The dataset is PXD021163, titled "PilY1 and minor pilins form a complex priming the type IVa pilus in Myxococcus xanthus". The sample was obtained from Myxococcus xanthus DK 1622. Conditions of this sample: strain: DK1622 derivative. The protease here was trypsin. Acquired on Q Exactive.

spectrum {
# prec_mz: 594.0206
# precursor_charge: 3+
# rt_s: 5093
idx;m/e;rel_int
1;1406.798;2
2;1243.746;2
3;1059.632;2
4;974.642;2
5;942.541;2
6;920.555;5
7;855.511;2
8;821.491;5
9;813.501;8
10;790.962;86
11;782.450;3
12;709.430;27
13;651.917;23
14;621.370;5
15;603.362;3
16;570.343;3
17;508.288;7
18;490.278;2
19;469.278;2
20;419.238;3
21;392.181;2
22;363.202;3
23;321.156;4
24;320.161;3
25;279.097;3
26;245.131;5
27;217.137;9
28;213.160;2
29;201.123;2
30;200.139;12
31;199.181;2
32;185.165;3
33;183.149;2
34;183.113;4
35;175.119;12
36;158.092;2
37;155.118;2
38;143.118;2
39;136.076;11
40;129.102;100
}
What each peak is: 790.962 y13^2+; 709.430 y12^2+; 651.917 y11^2+; 200.139 b2; 175.119 y1; 136.076 imm(Y); 508.288 y4; 920.555 y8; 621.370 y5; 821.491 y7; 321.156 y2-17; 183.113 b2-17; 570.343 y14^3+; 363.202 b3; 782.450 y13-17^2+; 279.097 internal-YD; 392.181 internal-YDL; 158.092 y1-17; 1059.632 y9-17; 490.278 y4-18; 942.541 b8-17; 201.123 internal-SL
Candidate peptides:
1. AKYDLLRVSLLGLYR (almost certain)
Modifications: none; Chemical formula: C83H138N22O21; Monoisotopic mass: 1779.0407 Da; Explained intensity: 59%; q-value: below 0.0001; Order taken from the database: L5-R7, S9-L10, G12-Y14